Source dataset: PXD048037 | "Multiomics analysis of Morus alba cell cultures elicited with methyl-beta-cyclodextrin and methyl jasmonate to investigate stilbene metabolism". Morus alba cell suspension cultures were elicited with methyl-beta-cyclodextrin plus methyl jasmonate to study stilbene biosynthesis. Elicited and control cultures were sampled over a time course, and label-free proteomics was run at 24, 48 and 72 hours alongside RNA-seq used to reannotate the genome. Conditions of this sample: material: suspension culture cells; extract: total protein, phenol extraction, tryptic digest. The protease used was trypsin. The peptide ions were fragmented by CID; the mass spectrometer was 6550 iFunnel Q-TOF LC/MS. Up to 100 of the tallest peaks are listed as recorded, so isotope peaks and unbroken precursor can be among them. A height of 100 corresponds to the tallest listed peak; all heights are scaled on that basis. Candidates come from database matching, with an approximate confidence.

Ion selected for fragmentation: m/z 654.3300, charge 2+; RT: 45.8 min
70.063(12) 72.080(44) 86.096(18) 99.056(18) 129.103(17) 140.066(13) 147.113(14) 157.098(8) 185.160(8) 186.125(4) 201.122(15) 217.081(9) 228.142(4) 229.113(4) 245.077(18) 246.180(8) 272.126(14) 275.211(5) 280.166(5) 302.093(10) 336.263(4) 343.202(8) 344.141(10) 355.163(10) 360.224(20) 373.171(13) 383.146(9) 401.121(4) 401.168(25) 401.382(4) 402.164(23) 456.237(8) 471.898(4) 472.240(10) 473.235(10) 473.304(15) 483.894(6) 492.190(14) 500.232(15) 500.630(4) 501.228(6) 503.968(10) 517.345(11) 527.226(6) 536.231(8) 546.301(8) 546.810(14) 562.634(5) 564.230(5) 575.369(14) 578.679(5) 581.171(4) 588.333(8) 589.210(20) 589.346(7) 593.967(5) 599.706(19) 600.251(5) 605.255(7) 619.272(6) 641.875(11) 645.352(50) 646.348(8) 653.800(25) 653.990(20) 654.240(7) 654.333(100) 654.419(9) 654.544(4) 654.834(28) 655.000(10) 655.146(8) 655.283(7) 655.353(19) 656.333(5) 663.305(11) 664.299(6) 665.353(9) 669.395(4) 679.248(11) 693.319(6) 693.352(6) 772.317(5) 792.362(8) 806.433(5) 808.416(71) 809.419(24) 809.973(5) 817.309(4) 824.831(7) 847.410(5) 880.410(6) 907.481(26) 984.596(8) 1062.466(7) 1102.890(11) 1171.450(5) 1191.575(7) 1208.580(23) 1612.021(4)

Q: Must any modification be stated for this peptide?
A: Negative.

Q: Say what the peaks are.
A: y1 = 147.113, y2 = 246.180, y3 = 360.224, y4 = 473.304, y5 = 588.333, y6 = 645.352, y7 = 808.416, y8 = 907.481, y11 = 1208.580, b2 = 157.098, b3 = 272.126, b4 = 401.168, b5 = 500.232, b6 = 663.305, b10 = 1062.466, y3-17 = 343.202, y11-17 = 1191.575, a2 = 129.103, a4 = 373.171, a5 = 472.240, int. DE-28 = 217.081, int. DE = 245.077, imm V = 72.080, imm L/I = 86.096, y7 13C = 809.419

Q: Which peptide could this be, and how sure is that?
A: VGDEVYGDINVK
Est. probability: 0.99

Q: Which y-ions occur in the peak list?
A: y1, y2, y3, y4, y5, y6, y7, y8 and y11.